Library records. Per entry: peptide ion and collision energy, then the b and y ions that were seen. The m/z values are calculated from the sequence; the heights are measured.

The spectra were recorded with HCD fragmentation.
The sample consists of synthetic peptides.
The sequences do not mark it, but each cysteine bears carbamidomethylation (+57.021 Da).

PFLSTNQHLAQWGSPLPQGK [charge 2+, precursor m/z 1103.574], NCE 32
> 429.246	100 = y4
> 639.382	16 = y6
> 245.128	13 = b2
> 925.453	12 = b8
> 783.436	11 = y8
> 204.134	11 = y2
> 969.515	11 = y9
> 1237.632	10 = b11
> 1038.537	10 = b9
> 1109.574	9 = b10
> 1168.611	7 = y11
> 726.414	5 = y7
> 881.455	5 = y16^2+
> 788.394	5 = b7
> 358.213	5 = b3
> 1281.695	4 = y12
> 1097.574	4 = y10
> 542.330	2 = y5
> 1418.754	2 = y13
> 1423.712	2 = b12
> 332.193	2 = y3
> 1777.902	2 = b16
> 1567.765	2 = b14
> 445.245	2 = b4
> 660.335	2 = b6
> 924.971	1 = y17^2+

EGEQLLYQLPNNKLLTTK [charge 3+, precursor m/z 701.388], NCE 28
> 716.912	100 = y12^2+
> 773.454	94 = y13^2+
> 1028.610	63 = y9
> 829.996	46 = y14^2+
> 514.809	41 = y9^2+
> 571.351	28 = y10^2+
> 635.380	20 = y11^2+
> 894.025	13 = y15^2+
> 1141.694	12 = y10
> 349.208	10 = y3
> 248.160	8 = y2
> 187.071	8 = b2
> 557.257	5 = b5
> 316.114	5 = b3
> 444.173	5 = b4
> 147.113	5 = y1
> 462.292	4 = y4
> 1269.753	4 = y11
> 575.376	4 = y5
> 670.341	4 = b6
> 987.057	4 = y17^2+
> 931.557	3 = y8
> 1432.816	2 = y12
> 958.546	2 = y16^2+
> 817.514	2 = y7
> 466.282	2 = y8^2+
> 703.471	2 = y6
> 833.404	2 = b7
> 961.463	1 = b8
> 1545.900	1 = y13
> 1074.547	1 = b9
> 409.261	1 = y7^2+

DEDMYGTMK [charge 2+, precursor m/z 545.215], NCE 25
> 845.353	100 = y7
> 245.077	46 = b2
> 599.286	39 = y5
> 360.104	35 = b3
> 730.326	27 = y6
> 436.222	24 = y4
> 147.113	8 = y1
> 278.153	6 = y2
> 491.144	5 = b4
> 379.201	4 = y3
> 300.147	2 = y5^2+
> 654.208	1 = b5
> 812.277	1 = b7

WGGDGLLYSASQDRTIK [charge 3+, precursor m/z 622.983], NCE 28
> 840.931	100 = y16^2+
> 726.396	47 = y13^2+
> 641.344	39 = y11^2+
> 812.420	35 = y15^2+
> 584.801	30 = y10^2+
> 1005.532	17 = y9
> 783.910	14 = y14^2+
> 697.886	13 = y12^2+
> 1168.596	12 = y10
> 503.270	11 = y9^2+
> 847.463	11 = y7
> 918.500	9 = y8
> 147.113	8 = y1
> 244.108	8 = b2
> 517.346	6 = y4
> 259.176	6 = y4^2+
> 760.431	4 = y6
> 459.754	3 = y8^2+
> 1281.680	3 = y11
> 632.373	3 = y5
> 860.918	3 = b16^2+
> 416.156	3 = b4
> 424.235	2 = y7^2+
> 301.130	2 = b3
> 260.197	2 = y2
> 586.262	1 = b6
> 361.245	1 = y3
> 380.719	1 = y6^2+

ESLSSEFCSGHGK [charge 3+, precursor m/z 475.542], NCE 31
> 548.230	100 = y10^2+
> 504.714	62 = y9^2+
> 792.346	61 = y7
> 645.277	56 = y6
> 485.247	44 = y5
> 396.677	39 = y7^2+
> 217.082	28 = b2
> 461.198	23 = y8^2+
> 204.134	23 = y2
> 921.388	18 = y8
> 398.215	18 = y4
> 147.113	15 = y1
> 323.142	11 = y6^2+
> 1008.420	10 = y9
> 1095.452	9 = y10
> 341.193	9 = y3
> 604.772	8 = y11^2+
> 648.288	5 = y12^2+
> 417.198	4 = b4
> 243.127	3 = y5^2+

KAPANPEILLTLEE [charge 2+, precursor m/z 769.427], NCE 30
> 934.536	100 = b9
> 1047.620	89 = b10
> 821.452	82 = b8
> 574.837	74 = b11^2+
> 1148.667	68 = b11
> 277.103	61 = y2
> 467.771	50 = b9^2+
> 524.313	39 = b10^2+
> 390.187	36 = y3
> 1261.751	33 = b12
> 411.229	29 = b8^2+
> 491.235	27 = y4
> 482.272	23 = b5
> 148.060	20 = y1
> 708.367	18 = b7
> 695.901	12 = b13^2+
> 200.139	11 = b2
> 604.319	9 = y5
> 354.687	9 = b7^2+
> 631.379	7 = b12^2+
> 717.403	7 = y6
> 368.229	6 = b4
> 1056.582	5 = y9
> 1390.794	3 = b13

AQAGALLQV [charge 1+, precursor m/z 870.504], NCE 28
> 512.283	100 = b6
> 625.367	63 = b7
> 399.199	43 = b5
> 200.103	29 = b2
> 246.145	28 = y2
> 753.425	24 = b8
> 271.140	21 = b3
> 328.162	18 = b4
> 359.229	14 = y3
> 671.409	10 = y7
> 472.313	9 = y4
> 600.372	3 = y6
> 543.350	2 = y5

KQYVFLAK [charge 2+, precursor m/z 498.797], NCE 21
> 868.493	100 = y7
> 740.434	56 = y6
> 850.482	27 = b7
> 147.113	18 = y1
> 218.150	17 = y2
> 779.445	13 = b6
> 425.745	8 = b7^2+
> 577.371	8 = y5
> 478.302	8 = y4
> 666.361	6 = b5
> 257.161	6 = b2
> 434.750	5 = y7^2+
> 331.234	5 = y3
> 519.293	4 = b4
> 420.224	3 = b3

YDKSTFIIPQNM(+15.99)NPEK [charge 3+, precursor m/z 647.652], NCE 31
> 973.441	100 = y8
> 487.224	100 = y8^2+
> 855.425	74 = b7
> 147.113	45 = y1
> 742.341	43 = b6
> 748.329	22 = y6
> 373.208	16 = y3
> 968.509	13 = b8
> 876.388	10 = y7
> 244.129	8 = y4^2+
> 634.286	6 = y5
> 276.155	5 = y2
> 187.108	5 = y3^2+
> 595.272	4 = b5
> 543.766	3 = y9^2+
> 371.674	3 = b6^2+

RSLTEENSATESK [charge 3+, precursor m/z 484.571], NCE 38
> 587.315	100 = b5
> 234.145	98 = y2
> 464.235	66 = y4
> 716.357	55 = b6
> 357.224	55 = b3
> 458.272	48 = b4
> 535.272	42 = y5
> 147.113	37 = y1
> 622.304	35 = y6
> 244.140	24 = b2
> 830.400	22 = b7
> 736.347	20 = y7
> 363.187	18 = y3
> 865.390	7 = y8